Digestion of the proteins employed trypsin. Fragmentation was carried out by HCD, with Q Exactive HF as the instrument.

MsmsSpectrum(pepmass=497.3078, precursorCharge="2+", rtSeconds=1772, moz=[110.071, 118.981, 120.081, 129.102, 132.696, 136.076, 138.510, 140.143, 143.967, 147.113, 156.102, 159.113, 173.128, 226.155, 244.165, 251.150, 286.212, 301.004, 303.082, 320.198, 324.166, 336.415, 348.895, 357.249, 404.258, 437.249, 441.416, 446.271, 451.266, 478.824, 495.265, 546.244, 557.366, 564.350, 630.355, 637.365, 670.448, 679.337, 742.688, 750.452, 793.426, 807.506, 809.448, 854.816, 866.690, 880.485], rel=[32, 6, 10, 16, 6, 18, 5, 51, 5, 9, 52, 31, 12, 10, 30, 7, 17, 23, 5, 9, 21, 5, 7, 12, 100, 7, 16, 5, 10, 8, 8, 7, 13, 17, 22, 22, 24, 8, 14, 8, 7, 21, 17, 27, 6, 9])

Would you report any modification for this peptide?
Yes, report lactylation on K5.

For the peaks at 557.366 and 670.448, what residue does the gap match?
A difference of 113.082 is observed; it matches leucine or isoleucine (L/I), residue mass 113.084.

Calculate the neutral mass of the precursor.
A neutral mass of 992.601 Da follows from (m/z − 1.00728) × 2.

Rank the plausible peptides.
SVHIK(+72.02)LPK (0.90)

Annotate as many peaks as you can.
110.071 -> Imm-H, 129.102 -> y1-H2O, 147.113 -> y1, 159.113 -> a2, 226.155 -> y2-H2O, 244.165 -> y2, 251.150 -> int. HI, 324.166 -> b3, 357.249 -> y3, 404.258 -> y6 2+, 437.249 -> b4, 451.266 -> int. HIK(+72.02), 557.366 -> y4, 564.350 -> int. HIK(+72.02)L, 637.365 -> b5, 670.448 -> y5, 750.452 -> b6, 807.506 -> y6

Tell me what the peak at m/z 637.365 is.
The m/z 637.365 peak is b5, meaning the first 5 residues (SVHIK), charge 1+.

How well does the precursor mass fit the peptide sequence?
Using the theoretical m/z of 497.3082, one obtains an error of -0.8 ppm.

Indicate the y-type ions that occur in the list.
y1, y2, y3, y4, y5 and y6.

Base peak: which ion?
Identity of m/z 404.258: y6 2+ - the last 6 residues (HIKLPK), charge 2+.